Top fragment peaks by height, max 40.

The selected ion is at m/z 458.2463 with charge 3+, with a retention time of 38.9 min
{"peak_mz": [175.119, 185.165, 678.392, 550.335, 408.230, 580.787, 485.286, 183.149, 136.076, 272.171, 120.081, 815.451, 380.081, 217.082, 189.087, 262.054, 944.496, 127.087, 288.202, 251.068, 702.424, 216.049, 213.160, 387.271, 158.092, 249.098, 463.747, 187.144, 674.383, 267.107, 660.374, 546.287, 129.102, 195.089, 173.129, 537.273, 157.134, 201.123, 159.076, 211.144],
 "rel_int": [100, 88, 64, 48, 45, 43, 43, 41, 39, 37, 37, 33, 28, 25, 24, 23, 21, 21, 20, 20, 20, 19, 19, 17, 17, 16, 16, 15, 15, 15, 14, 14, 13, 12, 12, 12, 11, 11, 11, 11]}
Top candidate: VLSEEHQYVLR
Chance of being right: 0.99
Formula: C61H97N17O19
Calculated monoisotopic mass: 1371.7147 Da
Precursor error: +1.8 ppm
Bonds covered: 9 of 10
Source protein: ATP-dependent RNA helicase RhlE (PTSG_00624, F2TX07)
Species: Salpingoeca rosetta
Measured neutral mass: 1371.717 Da
Residues the ladder does not order: V1-L2
Peak assignments:
| m/z | ion |
|---|---|
| 175.119 | y1 +R |
| 288.202 | y2 +L |
| 387.271 | y3 +V |
| 550.335 | y4 +Y |
| 678.392 | y5 +Q |
| 815.451 | y6 +H |
| 408.230 | y6^2 |
| 944.496 | y7 +E |
| 537.273 | y8^2 +E |
| 580.787 | y9^2 +S |
| 213.160 | b2 +VL |
| 158.092 | y1-NH3 |
| 463.747 | y7-H2O^2 |
| 185.165 | a2 |
| 173.129 | internal LS-CO |
| 189.087 | internal SE-CO |
| 201.123 | internal LS |
| 217.082 | internal SE |
| 249.098 | internal EH-H2O |
| 267.107 | internal EH |
| 136.076 | Imm-Y |

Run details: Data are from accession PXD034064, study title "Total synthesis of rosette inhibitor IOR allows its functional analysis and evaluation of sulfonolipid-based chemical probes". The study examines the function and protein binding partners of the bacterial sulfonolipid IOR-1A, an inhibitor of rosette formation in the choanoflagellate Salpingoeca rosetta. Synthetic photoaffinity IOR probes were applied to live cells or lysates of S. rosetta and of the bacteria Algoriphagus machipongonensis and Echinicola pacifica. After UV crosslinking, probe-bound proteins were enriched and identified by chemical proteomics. The proteins had been digested by trypsin.